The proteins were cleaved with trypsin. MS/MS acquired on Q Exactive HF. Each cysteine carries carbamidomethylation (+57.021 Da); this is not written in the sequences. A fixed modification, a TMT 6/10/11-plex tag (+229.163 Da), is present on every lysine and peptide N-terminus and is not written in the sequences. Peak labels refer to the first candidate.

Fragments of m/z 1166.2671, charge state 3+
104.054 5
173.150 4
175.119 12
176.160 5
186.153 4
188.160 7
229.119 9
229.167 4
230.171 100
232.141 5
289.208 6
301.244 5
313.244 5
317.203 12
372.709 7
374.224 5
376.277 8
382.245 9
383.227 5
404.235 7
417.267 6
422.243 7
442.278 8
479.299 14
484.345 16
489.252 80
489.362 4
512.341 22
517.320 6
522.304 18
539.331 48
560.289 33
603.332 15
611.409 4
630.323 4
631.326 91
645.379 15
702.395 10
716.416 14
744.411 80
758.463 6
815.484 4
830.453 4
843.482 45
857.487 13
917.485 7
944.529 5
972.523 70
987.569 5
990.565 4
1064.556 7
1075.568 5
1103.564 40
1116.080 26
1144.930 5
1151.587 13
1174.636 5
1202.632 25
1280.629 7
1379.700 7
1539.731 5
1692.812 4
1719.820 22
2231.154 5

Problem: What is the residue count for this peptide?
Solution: Length: 28 residues.

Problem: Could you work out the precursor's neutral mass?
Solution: Take the m/z, subtract 1.00728, multiply what remains by 3, and you get 3495.779 Da.

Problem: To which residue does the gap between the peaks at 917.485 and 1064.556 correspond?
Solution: They sit 147.071 apart, and that matches phenylalanine (F) (residue mass 147.068).

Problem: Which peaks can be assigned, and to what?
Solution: Imm-M at 104.054, y1 at 175.119, internal VE at 229.119, cleaved tag at 230.171, y2 at 232.141, a1 at 289.208, b1 at 317.203, b2 at 374.224, y4 at 442.278, b3 at 489.252, internal PGK at 512.341, y5-17 at 522.304, y5 at 539.331, b4 at 560.289, a5 at 603.332, internal VPGK at 611.409, b5 at 631.326, y6 at 702.395, a6 at 716.416, b6 at 744.411, a7 at 815.484, y7 at 830.453, b7 at 843.482, b13^2 at 857.487, y8 at 917.485, a8 at 944.529, b8 at 972.523, y9 at 1064.556, a9 at 1075.568, b9 at 1103.564, prec-64^3 at 1144.930, y10 at 1151.587, a10 at 1174.636, b10 at 1202.632, y11 at 1280.629, y12 at 1379.700, y13 at 1539.731, y15-64 at 1719.820, y18-64 at 2231.154

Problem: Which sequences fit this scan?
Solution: SGDAAIVEMVPGKPM(+15.99)CVESFSQYPPLGR
Estimated probability: 99%

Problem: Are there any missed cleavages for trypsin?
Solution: No.

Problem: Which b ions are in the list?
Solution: b1, b2, b3, b4, b5, b6, b7, b8, b9, b10 and b13.

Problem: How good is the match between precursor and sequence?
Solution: The m/z calculates to 1166.2608, so the error is +5.4 ppm.